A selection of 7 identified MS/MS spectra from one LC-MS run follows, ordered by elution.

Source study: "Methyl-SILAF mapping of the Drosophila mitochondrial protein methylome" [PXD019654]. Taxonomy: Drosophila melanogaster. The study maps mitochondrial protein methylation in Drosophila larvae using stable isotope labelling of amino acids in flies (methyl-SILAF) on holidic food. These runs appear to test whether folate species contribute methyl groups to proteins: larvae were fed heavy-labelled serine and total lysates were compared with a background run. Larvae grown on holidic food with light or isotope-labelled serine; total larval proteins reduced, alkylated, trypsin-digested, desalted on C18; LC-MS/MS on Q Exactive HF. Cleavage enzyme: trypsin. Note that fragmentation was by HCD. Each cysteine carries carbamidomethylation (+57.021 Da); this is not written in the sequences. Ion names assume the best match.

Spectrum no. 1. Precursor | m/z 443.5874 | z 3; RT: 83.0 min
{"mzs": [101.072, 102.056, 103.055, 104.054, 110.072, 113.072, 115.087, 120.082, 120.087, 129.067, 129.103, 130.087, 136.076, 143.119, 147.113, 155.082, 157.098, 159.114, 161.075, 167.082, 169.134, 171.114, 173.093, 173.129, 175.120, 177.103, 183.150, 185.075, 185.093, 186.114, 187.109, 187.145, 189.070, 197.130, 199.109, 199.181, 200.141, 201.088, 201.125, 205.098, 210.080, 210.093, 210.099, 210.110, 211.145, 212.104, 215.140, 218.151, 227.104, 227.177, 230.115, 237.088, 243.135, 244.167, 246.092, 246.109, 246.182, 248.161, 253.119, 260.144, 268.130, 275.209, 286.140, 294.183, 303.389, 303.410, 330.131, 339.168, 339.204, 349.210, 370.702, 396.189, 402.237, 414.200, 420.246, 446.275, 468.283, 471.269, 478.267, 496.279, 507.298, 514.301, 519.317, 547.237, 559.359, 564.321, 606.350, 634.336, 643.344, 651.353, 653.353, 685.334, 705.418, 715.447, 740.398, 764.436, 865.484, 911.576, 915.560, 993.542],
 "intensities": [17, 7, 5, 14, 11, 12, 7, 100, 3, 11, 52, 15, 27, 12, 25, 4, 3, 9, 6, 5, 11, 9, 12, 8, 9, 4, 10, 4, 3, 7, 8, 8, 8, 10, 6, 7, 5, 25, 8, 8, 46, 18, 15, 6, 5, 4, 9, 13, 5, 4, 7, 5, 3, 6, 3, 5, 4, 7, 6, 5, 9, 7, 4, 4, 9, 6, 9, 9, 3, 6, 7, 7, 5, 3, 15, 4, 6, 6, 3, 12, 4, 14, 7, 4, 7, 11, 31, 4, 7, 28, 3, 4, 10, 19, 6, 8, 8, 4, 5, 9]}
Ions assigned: 147.113: y1, 248.161: y2, 349.210: y3, 420.246: y4, 519.317: y5, 606.350: y6, 705.418: y7, 915.560: y9, 129.067: b2, 414.200: b5, 129.103: y1-18, 130.087: y1-17, 402.237: y4-18, 396.189: b5-18, 101.072: a2
Hits:
1) GAPSTPLVSVATTK (99%)
Molecular formula: C58H101N15O20 | Precursor mass error: +4.2 ppm | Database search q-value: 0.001 | Organism: Drosophila melanogaster
Likely also present: FGMGATLSGTMKK, charge 3, m/z 443.56; its peaks: 205.098: b2, 275.209: y2, 507.298: y4, 564.321: y5, 651.353: y6, 764.436: y7, 865.484: y8, 993.542: y10

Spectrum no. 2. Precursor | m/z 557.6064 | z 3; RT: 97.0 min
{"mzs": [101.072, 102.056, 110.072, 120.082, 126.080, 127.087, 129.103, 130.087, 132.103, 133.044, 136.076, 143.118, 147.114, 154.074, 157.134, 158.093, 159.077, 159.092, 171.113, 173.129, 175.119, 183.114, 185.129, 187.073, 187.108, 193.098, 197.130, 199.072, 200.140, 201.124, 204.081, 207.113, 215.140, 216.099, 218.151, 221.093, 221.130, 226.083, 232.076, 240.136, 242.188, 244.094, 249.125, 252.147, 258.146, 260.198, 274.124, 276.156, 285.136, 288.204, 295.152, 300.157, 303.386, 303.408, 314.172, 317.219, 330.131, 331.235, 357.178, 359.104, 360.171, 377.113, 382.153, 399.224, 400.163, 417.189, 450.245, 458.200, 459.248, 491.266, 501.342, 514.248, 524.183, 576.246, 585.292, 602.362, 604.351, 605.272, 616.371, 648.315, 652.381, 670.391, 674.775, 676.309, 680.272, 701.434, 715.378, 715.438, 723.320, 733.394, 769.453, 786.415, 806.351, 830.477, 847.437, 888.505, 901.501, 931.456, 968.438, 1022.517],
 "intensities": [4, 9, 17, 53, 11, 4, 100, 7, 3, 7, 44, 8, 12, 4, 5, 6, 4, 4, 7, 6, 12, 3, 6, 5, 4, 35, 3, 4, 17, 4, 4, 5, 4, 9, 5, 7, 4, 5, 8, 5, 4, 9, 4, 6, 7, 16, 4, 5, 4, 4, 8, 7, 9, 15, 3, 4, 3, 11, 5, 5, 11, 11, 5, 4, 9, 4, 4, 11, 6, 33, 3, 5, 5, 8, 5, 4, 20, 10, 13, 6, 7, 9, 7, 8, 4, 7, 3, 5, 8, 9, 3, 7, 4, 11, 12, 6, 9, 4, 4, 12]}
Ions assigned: 132.103: y1, 260.198: y2, 331.235: y3, 491.266: y4, 604.351: y5, 733.394: y6, 847.437: y7, 200.140: b2, 360.171: b3, 576.246: b5, 723.320: b6, 242.188: y2-18, 715.378: y6-18, 931.456: y8-17, 183.114: b2-17, 806.351: b7-18, 357.178: internal-NEI, 359.104: internal-CSE-18, 377.113: internal-CSE, 524.183: internal-CSEF, 102.056: Imm-E, 120.082: Imm-F, 133.044: Imm-C(cam)
Hits:
1) AKCSEFTNEICAKL (99%)
Molecular formula: C70H115N19O24S2 | Precursor mass error: +10.2 ppm | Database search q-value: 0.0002 | Organism: Drosophila melanogaster

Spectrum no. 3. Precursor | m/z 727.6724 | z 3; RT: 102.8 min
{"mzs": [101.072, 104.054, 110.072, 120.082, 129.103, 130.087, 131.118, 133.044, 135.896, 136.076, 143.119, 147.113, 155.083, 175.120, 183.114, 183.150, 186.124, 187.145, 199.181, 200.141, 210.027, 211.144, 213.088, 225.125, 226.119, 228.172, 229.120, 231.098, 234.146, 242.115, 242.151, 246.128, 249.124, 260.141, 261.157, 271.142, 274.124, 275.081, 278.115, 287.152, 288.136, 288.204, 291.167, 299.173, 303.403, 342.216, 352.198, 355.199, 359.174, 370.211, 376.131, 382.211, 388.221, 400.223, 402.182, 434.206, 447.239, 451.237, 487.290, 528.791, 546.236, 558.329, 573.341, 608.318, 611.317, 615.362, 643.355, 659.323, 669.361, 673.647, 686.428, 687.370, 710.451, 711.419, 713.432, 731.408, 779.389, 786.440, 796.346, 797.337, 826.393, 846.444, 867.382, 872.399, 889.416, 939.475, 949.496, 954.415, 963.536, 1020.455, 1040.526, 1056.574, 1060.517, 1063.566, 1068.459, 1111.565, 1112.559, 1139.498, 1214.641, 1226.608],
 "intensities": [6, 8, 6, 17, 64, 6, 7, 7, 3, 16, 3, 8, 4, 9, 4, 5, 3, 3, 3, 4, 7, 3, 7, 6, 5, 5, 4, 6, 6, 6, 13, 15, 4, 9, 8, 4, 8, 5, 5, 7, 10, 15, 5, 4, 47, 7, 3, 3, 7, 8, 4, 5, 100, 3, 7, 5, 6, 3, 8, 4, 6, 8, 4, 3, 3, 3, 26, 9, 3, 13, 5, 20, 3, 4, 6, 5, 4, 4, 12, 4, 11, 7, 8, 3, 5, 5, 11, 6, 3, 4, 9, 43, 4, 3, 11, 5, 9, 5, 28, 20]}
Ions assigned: 147.113: y1, 234.146: y2, 291.167: y3, 388.221: y4, 487.290: y5, 558.329: y6, 687.370: y7, 786.440: y8, 1060.517: y10, 274.124: b2, 402.182: b3, 546.236: b5, 659.323: b6, 889.416: b8, 1020.455: b9, 129.103: y1-18, 130.087: y1-17, 370.211: y4-18, 669.361: y7-18, 133.044: a1, 246.128: a2, 242.115: internal-PGS, 376.131: internal-TCN, 101.072: Imm-Q, 104.054: Imm-M
Hits:
1) CLQSGITEMTCNVEAVPGSK (99%)
Molecular formula: C88H149N25O33S3 | Precursor mass error: +1.9 ppm | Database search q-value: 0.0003 | Organism: Drosophila melanogaster
Likely also present: VKNYGINFAWNK, charge 2, m/z 727.39; its peaks: 228.172: b2, 261.157: y2, 342.216: b3, 447.239: y3, 779.389: y6, 949.496: y8, 1112.559: y9, 1226.608: y10

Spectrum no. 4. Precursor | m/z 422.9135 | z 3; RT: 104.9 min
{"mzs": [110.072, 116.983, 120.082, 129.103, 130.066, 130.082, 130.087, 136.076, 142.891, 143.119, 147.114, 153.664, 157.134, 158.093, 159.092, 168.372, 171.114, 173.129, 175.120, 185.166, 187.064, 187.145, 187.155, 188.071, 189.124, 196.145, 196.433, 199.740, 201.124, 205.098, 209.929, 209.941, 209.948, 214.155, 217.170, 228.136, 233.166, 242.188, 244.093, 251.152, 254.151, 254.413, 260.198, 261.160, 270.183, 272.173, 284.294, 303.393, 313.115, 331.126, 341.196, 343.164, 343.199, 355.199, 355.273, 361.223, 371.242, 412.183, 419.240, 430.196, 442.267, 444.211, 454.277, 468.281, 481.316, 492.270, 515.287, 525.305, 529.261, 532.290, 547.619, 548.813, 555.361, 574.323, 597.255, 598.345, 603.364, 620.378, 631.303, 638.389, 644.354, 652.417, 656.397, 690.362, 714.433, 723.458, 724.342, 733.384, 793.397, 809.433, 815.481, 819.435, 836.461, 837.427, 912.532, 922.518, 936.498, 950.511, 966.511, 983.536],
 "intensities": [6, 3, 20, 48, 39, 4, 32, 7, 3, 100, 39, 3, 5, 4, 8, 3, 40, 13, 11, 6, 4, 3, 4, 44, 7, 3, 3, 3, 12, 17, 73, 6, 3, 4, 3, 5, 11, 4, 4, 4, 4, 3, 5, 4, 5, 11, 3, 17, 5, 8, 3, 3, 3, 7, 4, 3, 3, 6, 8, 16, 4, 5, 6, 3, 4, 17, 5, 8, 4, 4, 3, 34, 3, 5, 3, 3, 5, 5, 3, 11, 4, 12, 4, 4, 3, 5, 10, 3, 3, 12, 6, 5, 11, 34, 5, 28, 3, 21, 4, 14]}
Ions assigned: 147.114: y1, 260.198: y2, 361.223: y6^2+, 836.461: y7, 983.536: y8, 492.270: y8^2+, 548.813: y9^2+, 598.345: y10^2+, 171.114: b2, 950.511: b8, 129.103: y1-18, 130.087: y1-17, 242.188: y2-18, 201.124: y4-17^2+, 819.435: y7-17, 966.511: y8-17, 143.119: a2, 922.518: a8, 532.290: internal-IFDR, 120.082: Imm-F
Hits:
1) AVIFDRFTGIK (99%)
Molecular formula: C60H95N15O15 | Precursor mass error: +4.3 ppm | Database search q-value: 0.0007 | Organism: Drosophila melanogaster

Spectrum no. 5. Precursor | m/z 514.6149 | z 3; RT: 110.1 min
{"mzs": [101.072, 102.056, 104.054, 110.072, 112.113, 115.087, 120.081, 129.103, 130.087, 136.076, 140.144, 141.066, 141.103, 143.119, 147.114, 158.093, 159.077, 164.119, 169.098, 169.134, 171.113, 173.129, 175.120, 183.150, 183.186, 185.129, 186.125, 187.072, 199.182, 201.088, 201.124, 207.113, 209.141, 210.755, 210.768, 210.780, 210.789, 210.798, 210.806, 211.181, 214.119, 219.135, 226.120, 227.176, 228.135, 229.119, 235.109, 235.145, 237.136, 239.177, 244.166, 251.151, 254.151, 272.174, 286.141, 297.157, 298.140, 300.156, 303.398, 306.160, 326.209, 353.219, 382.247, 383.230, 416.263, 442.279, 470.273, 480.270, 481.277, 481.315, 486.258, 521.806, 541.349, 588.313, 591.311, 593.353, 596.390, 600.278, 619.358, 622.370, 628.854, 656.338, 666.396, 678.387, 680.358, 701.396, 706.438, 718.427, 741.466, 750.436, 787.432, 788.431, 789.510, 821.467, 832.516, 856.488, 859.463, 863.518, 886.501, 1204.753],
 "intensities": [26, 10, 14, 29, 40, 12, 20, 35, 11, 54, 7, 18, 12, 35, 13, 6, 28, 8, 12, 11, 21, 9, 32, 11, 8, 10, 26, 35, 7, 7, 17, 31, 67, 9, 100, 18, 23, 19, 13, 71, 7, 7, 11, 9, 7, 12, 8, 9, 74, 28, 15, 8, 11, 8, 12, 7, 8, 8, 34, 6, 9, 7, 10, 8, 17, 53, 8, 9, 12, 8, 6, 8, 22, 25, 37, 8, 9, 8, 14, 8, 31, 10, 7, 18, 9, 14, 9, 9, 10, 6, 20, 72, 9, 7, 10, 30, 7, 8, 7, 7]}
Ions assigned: 175.120: y1, 306.160: y2, 591.311: y4, 787.432: y6, 886.501: y7, 521.806: y8^2+, 628.854: y10^2+, 678.387: y11^2+, 187.072: b2, 286.141: b3, 656.338: b6, 158.093: y1-17, 159.077: a2, 102.056: Imm-E, 104.054: Imm-M
Hits:
1) GEVVDRVPVWVMR (90%)
Molecular formula: C69H112N20O18S | Precursor mass error: +2.9 ppm | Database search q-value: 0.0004 | Organism: Drosophila melanogaster

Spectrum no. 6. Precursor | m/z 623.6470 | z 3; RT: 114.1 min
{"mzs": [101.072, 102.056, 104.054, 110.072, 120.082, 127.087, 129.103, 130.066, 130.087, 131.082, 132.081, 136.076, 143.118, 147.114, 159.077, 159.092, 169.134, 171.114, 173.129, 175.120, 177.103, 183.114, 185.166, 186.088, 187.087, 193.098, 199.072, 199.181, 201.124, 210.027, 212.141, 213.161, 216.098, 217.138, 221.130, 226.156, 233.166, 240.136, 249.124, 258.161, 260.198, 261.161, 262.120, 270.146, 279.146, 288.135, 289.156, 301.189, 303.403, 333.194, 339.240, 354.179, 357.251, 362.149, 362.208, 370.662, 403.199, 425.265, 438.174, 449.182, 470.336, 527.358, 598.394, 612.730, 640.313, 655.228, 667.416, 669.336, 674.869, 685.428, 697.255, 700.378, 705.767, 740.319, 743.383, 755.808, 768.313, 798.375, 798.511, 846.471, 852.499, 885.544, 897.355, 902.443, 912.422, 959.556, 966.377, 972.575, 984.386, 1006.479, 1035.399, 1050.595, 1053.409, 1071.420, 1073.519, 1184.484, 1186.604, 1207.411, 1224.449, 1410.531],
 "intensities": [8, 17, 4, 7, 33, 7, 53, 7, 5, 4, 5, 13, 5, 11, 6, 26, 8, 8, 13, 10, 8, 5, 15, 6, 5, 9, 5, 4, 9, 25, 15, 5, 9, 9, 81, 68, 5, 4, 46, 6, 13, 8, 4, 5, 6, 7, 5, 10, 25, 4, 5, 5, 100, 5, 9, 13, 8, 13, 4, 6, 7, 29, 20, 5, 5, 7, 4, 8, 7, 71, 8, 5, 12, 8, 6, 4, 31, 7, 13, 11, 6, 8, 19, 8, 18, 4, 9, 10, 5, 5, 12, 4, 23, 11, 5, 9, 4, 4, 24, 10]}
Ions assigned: 260.198: y2, 357.251: y3, 470.336: y4, 527.358: y5, 598.394: y6, 685.428: y7, 798.511: y8, 885.544: y9, 972.575: y10, 186.088: b2, 438.174: b4, 655.228: b6, 768.313: b7, 897.355: b8, 449.182: b8^2+, 984.386: b9, 1071.420: b10, 339.240: y3-18, 667.416: y7-18, 966.377: b9-18, 1053.409: b10-18, 740.319: a7, 216.098: internal-SAG, 101.072: Imm-Q, 102.056: Imm-E, 110.072: Imm-H
Hits:
1) GQDHCGIESSISAGLPKL (99%)
Molecular formula: C78H129N23O28S | Precursor mass error: +5.0 ppm | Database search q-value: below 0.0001 | Organism: Drosophila melanogaster

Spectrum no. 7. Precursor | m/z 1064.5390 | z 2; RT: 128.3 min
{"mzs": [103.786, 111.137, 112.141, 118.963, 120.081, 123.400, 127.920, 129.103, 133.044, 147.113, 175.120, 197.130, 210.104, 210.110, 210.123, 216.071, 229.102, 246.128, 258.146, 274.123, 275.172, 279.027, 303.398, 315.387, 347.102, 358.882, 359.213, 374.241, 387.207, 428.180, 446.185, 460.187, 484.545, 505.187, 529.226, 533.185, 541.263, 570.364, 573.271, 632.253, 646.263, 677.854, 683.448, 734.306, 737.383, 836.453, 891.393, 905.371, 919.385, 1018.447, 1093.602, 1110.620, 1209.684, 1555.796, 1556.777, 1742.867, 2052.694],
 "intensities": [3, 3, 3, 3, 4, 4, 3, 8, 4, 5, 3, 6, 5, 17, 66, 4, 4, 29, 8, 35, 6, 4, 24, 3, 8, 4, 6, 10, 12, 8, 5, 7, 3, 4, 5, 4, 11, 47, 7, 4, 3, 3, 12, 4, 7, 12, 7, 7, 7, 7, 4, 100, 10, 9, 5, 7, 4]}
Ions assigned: 147.113: y1, 275.172: y2, 374.241: y3, 570.364: y5, 683.448: y6, 1110.620: y10, 1209.684: y11, 1555.796: y13, 274.123: b2, 387.207: b3, 573.271: b5, 919.385: b7, 1018.447: b8, 129.103: y1-18, 258.146: y2-17, 1093.602: y10-17, 133.044: a1, 246.128: a2, 359.213: a3, 891.393: a7, 197.130: internal-VP, 347.102: internal-GEC, 428.180: internal-PTND, 446.185: internal-CWV, 460.187: internal-IGEC, 533.185: internal-GECW, 541.263: internal-PTNDL
Hits:
1) CLIGECWVPTNDLPVVQK (99%)
Molecular formula: C94H150N24O28S2 | Precursor mass error: +6.7 ppm | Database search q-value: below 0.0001 | Organism: Drosophila melanogaster